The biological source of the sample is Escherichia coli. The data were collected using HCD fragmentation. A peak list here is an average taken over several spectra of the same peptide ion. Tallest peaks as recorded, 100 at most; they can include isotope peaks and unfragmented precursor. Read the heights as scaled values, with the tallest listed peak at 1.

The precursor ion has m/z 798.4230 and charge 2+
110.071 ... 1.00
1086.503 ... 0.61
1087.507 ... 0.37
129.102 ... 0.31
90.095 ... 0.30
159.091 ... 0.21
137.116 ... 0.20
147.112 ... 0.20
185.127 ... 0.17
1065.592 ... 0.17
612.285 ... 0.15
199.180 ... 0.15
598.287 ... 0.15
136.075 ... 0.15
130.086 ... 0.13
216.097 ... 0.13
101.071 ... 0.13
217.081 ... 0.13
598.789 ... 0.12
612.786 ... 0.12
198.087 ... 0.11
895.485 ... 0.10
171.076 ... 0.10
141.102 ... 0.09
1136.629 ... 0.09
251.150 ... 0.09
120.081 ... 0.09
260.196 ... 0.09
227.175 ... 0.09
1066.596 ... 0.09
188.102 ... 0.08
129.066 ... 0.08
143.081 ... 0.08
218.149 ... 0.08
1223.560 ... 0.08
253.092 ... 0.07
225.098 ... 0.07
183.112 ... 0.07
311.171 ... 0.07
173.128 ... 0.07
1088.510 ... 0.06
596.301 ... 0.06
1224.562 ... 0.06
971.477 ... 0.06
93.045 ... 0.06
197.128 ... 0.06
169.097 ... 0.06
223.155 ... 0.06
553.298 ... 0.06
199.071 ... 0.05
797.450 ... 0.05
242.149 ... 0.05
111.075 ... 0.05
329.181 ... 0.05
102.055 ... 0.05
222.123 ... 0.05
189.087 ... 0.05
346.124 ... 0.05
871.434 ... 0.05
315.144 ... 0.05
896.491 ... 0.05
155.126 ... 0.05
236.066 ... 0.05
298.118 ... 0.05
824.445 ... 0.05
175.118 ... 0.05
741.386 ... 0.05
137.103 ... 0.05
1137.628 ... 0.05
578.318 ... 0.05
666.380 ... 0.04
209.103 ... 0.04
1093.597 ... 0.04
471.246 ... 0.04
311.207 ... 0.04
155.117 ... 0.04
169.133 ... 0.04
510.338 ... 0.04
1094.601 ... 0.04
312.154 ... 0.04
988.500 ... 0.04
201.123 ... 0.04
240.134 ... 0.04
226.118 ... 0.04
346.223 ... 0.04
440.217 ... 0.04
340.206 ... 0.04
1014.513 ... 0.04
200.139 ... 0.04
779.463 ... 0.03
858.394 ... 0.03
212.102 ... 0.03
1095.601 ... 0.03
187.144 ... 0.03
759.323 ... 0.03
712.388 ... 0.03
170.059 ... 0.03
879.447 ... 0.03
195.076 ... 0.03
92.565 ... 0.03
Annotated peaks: 110.071 = imm H, 1086.503 = b(10), 1087.507 = b(10) 13C, 129.102 = y(1)-H2O, 147.112 = y(1), 612.285 = b(11)++, 130.086 = y(1)-NH3, 217.081 = b(2), 612.786 = b(11)++ 13C, 260.196 = y(2), 1223.560 = b(11), 1088.510 = b(10) 13C2, 1224.562 = b(11) 13C, 971.477 = b(9), 199.071 = b(2)-H2O, 111.075 = imm H 13C, 102.055 = imm E, 189.087 = a(2), 346.124 = b(3), 510.338 = y(4), 858.394 = b(8), 759.323 = b(7)
Putative peptide: TDEAADRVIDHLIK
Chance of being right: 0.99
Also possible: nothing close
PTMs: none | Backbone bonds with an ion: 9 of 13 | From protein: Relaxosome protein TraY (traY, P06627) | Taxon: Escherichia coli